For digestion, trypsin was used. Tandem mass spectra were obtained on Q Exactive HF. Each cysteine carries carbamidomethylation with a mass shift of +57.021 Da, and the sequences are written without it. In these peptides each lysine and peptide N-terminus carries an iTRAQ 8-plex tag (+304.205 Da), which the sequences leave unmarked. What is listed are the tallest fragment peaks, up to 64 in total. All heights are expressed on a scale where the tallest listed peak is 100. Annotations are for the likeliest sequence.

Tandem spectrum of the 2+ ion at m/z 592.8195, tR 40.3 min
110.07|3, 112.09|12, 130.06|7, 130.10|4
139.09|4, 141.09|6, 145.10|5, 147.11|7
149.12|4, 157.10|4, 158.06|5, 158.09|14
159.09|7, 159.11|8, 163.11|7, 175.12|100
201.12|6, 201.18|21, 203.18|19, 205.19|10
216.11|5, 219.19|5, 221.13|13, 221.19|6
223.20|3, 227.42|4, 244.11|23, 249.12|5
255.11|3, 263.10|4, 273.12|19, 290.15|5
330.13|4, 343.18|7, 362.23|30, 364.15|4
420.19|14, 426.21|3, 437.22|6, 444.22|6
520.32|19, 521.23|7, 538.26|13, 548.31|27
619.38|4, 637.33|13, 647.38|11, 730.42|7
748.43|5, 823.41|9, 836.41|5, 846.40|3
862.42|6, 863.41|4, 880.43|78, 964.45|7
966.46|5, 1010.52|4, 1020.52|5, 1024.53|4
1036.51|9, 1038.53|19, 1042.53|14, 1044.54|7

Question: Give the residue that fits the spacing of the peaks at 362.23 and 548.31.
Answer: They sit 186.08 apart, and that matches tryptophan (W) (residue mass 186.08).

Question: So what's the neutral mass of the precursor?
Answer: The m/z less the proton mass (1.00728), all multiplied by 2, is 1183.624 Da.

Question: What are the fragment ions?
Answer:
m/z 175.12: y1
m/z 362.23: b1
m/z 548.31: b2
m/z 520.32: a2
m/z 273.12: y2-NH3
m/z 158.09: y1-NH3
m/z 420.19: y3-NH3
m/z 637.33: y5
m/z 538.26: y4
m/z 221.13: internal-TF-CO
m/z 112.09: Imm-R-NH3
m/z 647.38: b3
m/z 823.41: y6
m/z 159.09: Imm-W
m/z 521.23: y4-NH3
m/z 730.42: b4-H2O
m/z 437.22: y3
m/z 201.12: internal-VT
m/z 249.12: internal-TF
m/z 748.43: b4
m/z 290.15: y2
m/z 263.10: internal-FD
m/z 619.38: a3
m/z 364.15: internal-TFD
m/z 1010.52: b6

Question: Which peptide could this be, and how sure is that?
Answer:
#1 GWVTFDR (confidence 0.99)

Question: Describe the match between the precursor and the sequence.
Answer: -4.1 ppm, based on a calculated m/z of 592.8219.

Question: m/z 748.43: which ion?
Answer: m/z 748.43, ion b4, the first 4 residues (GWVT), charge 1+.

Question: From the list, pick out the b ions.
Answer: b1, b2, b3, b4 and b6.